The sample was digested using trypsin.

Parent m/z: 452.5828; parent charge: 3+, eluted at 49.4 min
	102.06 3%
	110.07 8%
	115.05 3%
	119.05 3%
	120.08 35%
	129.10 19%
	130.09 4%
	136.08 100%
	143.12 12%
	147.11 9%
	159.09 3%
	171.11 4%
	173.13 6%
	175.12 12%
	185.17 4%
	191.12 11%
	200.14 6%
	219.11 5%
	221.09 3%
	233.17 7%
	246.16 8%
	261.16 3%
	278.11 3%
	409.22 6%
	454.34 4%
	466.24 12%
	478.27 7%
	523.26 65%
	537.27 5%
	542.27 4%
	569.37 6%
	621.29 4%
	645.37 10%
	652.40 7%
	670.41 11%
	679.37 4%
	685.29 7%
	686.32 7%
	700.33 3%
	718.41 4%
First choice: KIIVDTYGGYAR - very strong, 99%
Precursor error: +1.5 ppm | Share of listed intensity explained: 55% | Bonds covered: 8 of 11 | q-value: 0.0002 | Measured neutral mass: 1354.727 Da
Interpreted peaks: y1 = 175.12 | y2 = 246.16 | y3 = 409.22 | y4 = 466.24 | y5 = 523.26 | b4 = 454.34 | b5 = 569.37 | b6 = 670.41 | b6-H2O = 652.40 | int GG = 115.05 | int YG = 221.09 | int YGG = 278.11 | Y immonium = 136.08